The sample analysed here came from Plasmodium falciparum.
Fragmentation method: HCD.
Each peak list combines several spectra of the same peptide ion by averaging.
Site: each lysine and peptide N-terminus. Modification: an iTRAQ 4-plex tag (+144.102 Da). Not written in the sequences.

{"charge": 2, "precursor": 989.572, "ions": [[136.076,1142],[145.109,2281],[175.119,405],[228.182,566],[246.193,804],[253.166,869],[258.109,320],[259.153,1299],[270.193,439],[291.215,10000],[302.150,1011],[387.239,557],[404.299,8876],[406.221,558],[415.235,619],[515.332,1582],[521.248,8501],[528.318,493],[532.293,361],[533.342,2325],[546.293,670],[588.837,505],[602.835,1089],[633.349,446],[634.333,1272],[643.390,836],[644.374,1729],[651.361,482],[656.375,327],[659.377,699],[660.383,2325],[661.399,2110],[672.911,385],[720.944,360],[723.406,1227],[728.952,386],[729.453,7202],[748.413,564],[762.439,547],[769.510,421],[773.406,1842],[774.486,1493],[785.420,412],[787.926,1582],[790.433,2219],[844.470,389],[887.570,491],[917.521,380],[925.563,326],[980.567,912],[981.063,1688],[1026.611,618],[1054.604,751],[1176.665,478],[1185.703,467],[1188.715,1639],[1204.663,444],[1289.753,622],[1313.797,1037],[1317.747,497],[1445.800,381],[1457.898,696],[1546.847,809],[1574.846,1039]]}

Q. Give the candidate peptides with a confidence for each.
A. NFDLRPGFIIQELK
Match confidence: secure

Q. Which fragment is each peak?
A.
291.215	y1
404.299	y2
521.248	b3
729.453	y11 2+
533.342	y3
145.109	whole tag
790.433	b5
661.399	y4
773.406	b5-NH3
644.374	y4-NH3
981.063	p-NH3 2+
1188.715	y9
515.332	y3-H2O
787.926	b12 2+
774.486	y5
259.153	b1
634.333	b4
723.406	b11 2+
602.835	b9 2+
1574.846	b12
302.150	int(PGF)
980.567	p-H2O 2+
643.390	y4-H2O
1546.847	a12
659.377	b10 2+
1457.898	y11
546.293	b8 2+
1289.753	a10
415.235	int(PGFI)
406.221	b2
762.439	a5
1317.747	b10
528.318	int(PGFII)
887.570	y6
1176.665	a9
1204.663	b9
270.193	int(LR)
844.470	b13 2+
672.911	y10 2+
1445.800	b11
532.293	int(FDLR)
720.944	y11-NH3 2+
656.375	int(PGFIIQ)
258.109	int(QE)

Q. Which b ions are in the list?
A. b1, b2, b3, b4, b5, b8, b9, b10, b11, b12 and b13.

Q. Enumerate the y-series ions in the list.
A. y1, y2, y3, y4, y5, y6, y9, y10 and y11.

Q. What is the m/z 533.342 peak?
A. The peak at m/z 533.342 is the ion y3, which here means the last 3 residues (ELK), charge 1+.